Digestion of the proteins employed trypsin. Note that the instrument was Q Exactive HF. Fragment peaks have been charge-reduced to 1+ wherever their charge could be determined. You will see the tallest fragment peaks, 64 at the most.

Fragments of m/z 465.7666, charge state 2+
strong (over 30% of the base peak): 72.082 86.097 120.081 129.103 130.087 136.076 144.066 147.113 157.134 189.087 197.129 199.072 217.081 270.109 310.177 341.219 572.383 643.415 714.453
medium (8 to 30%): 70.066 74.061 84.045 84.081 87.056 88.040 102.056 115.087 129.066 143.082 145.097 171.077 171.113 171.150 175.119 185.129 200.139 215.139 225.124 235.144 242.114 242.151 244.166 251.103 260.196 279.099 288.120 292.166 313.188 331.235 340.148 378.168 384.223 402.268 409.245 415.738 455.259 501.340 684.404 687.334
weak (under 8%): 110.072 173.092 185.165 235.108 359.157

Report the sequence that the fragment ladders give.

Since the precursor at m/z 465.7666 has charge 2+, its neutral mass is 929.519 Da.

The y ions, taken from the C-terminus, build up from water plus a proton (19.018):
y1 147.113: +128.095 = K
y2 260.196: +113.083 = L/I
y3 331.235: +71.039 = A
y4 402.268: +71.033 = A
y5 501.340: +99.072 = V
y6 572.383: +71.043 = A
y7 643.415: +71.032 = A
y8 714.453: +71.038 = A
Step from the final y ion to the whole peptide (MH+): 216.07 = a gap that could be D + T, or E + S

The b ions, taken from the N-terminus, build up from a proton (1.007):
b2 217.081: +216.074 = a gap that could be D + T, or E + S
b3 288.120: +71.039 = A
b4 359.157: +71.037 = A

The steps fix [216.074 Da]AAAVAALK, where a mass stands for residues that they leave open. L is written for L/I.

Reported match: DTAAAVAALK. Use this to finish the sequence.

216.074 Da is DT, whose residues add up to 216.075.
Peptide mass: 929.518 Da (calculated).

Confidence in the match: 99%
Peaks accounted for:
L/I immonium	86.097
b2-H2O	199.072
a2	189.087
y7	643.415
y1	147.113
b3-H2O	270.109
y1-H2O	129.103
y8	714.453
V immonium	72.082
y6	572.383
b2	217.081
y1-NH3	130.087
AL-CO internal	157.134
AAAV internal	313.188
K-NH3 immonium	84.081
y3	331.235
y4	402.268
b3	288.120
y5	501.340
y2	260.196
AAV internal	242.151
AL internal	185.129
AA internal	143.082
AA-CO internal	115.087
a1	88.040
AV internal	171.113
T immonium	74.061
TA-CO internal	145.097
b4	359.157
TA internal	173.092